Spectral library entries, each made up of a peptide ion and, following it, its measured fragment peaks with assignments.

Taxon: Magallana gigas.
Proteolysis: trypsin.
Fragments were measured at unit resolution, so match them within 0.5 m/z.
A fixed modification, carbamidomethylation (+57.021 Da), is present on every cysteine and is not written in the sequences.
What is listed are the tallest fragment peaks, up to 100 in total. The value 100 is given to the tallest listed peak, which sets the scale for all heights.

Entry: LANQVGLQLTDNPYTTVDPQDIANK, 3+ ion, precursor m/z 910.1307
526.1 9 b5
635.1 5
679.4 5
689.3 8
693.7 6
696.5 10
697.3 8
699.6 5
722.8 6
731.6 16 y13 2+
742.5 8
750.8 11
755.7 7
764.6 20 b14 2+
777.3 9
785.4 27 y7
786.4 15 y7 M+1
788.5 8 y14 2+
797.7 5
806.4 7
807.5 11
808.4 5
809.7 5
814.9 10 b15 2+
815.7 7
824.5 10 b8
825.5 6 b8 M+1
827.5 5
832.1 12
836.8 5
839.0 12
846.3 7
847.7 65
848.5 7
853.2 8
856.6 31 b16-H2O 2+
857.5 9
859.1 6
870.4 7
871.4 5
874.9 27
879.3 13
882.8 7
883.6 10
884.3 9
885.6 9
889.8 13
891.8 6
892.5 45
893.3 7
896.7 21 y16 2+
897.3 7
898.2 43
898.9 18
900.4 100 y8
901.4 45 y8 M+1
915.9 6
937.5 12 b9
953.1 6
963.9 5
976.2 17
990.5 6
999.4 23 y9
1000.4 7 y9 M+1
1008.7 7
1016.6 12
1017.6 24
1049.7 9
1068.3 5
1070.6 9
1073.8 7
1074.6 7
1094.2 5
1096.6 5
1100.5 11 y10
1101.6 11
1102.7 12
1105.6 11
1109.8 5
1125.8 6
1130.7 8
1142.3 6
1143.2 6
1153.5 6 b11
1169.6 6
1190.1 7
1198.8 7
1199.8 14
1201.5 16 y11
1202.6 6 y11 M+1
1203.6 5
1205.3 5
1226.0 5
1234.8 12 b23 2+
1235.5 7
1250.6 7
1256.7 5
1267.6 14 b12
1268.5 9 b12 M+1
1298.6 12
Match probability: 99%

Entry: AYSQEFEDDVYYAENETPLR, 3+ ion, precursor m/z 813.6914
385.3 26 y3
483.0 26
486.3 36 y4
564.9 13
579.4 8 b5
597.4 7 y5-H2O
605.5 10
606.5 9
615.5 17 y5
619.5 9
628.4 8 y10 2+
656.6 10
659.4 7
671.5 12
672.5 17
674.4 12 b11 2+
680.7 8
681.4 13
692.5 8
704.0 11
708.4 7 b6-H2O
712.5 7
719.6 9
723.7 19
724.4 11
726.4 11 b6 or y12-H2O 2+
728.6 19
729.6 52 y6
730.5 14 y6 M+1
737.7 25
738.5 16
754.5 7
755.7 12
756.4 14
777.4 9
778.7 7
781.6 14
782.6 16
787.8 51
791.6 25 b13 2+
793.6 9
795.5 13
796.5 17
801.8 39
802.5 35
803.1 7
805.1 10
838.0 12
841.4 8 y7-NH3
844.8 12
848.5 8
855.6 16
858.4 18 y7
859.4 7 y7 M+1
902.1 12
903.2 9
911.3 8
912.4 13
918.6 8
921.8 10
922.6 10
929.4 16 y8
930.4 8 y8 M+1
931.4 8
937.0 8
947.6 7
958.7 16
959.5 8
964.4 100
965.5 96
966.5 32
967.5 7
968.6 7
977.6 72 b16 2+
978.5 21
987.5 11
995.7 8 y16 2+
1007.3 13
1019.5 17
1028.1 79 b17 2+
1028.8 18
1032.2 7
1033.0 8
1060.8 8
1086.3 7
1092.6 9 y9
1094.6 34
1127.5 13
1128.5 12
1129.6 8
1133.1 20 b19 2+
1134.0 7
1184.4 26 b10
1185.5 11 b10 M+1
1228.6 14
1229.6 13
1347.5 22 b11
1348.5 15 b11 M+1
1474.7 7
1510.6 8 b12
Match probability: 99%